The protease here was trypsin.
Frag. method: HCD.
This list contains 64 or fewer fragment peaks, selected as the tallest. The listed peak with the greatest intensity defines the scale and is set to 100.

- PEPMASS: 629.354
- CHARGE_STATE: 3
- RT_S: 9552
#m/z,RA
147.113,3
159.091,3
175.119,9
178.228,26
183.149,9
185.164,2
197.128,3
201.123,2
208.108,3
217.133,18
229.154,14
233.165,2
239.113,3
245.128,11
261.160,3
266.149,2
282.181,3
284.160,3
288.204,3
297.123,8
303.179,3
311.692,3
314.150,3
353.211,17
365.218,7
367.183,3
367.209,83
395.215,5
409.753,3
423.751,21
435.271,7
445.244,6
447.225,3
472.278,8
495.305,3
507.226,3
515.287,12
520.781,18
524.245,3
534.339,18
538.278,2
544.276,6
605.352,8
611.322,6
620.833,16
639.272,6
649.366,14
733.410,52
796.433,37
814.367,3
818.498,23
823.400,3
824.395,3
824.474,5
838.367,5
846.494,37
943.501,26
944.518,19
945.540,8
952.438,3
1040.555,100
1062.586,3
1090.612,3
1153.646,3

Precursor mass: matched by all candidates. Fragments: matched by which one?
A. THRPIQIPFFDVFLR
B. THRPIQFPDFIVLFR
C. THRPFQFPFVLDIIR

Final answer: A, THRPIQIPFFDVFLR. Matched ions (b and y): 21 for A, 11 for B and 5 for C.

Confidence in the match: 99%
Assignments: 175.119 y1 +R | 288.204 y2 +L | 435.271 y3 +F | 534.339 y4 +V | 649.366 y5 +D | 796.433 y6 +F | 943.501 y7 +F | 1040.555 y8 +P | 520.781 y8²⁺ | 1153.646 y9 +I | 824.474 y13²⁺ | 239.113 b2 +TH | 395.215 b3 +R | 605.352 b5 +PI | 303.179 b5²⁺ | 733.410 b6 +Q | 367.209 b6²⁺ | 846.494 b7 +I | 423.751 b7²⁺ | 472.278 b8²⁺ +P | 1090.612 b9 +F | 818.498 a7 | 217.133 PF-CO internal | 233.165 FL-CO internal | 245.128 PF internal | 261.160 FL internal | 495.305 RPIQ internal | 507.226 PFFD internal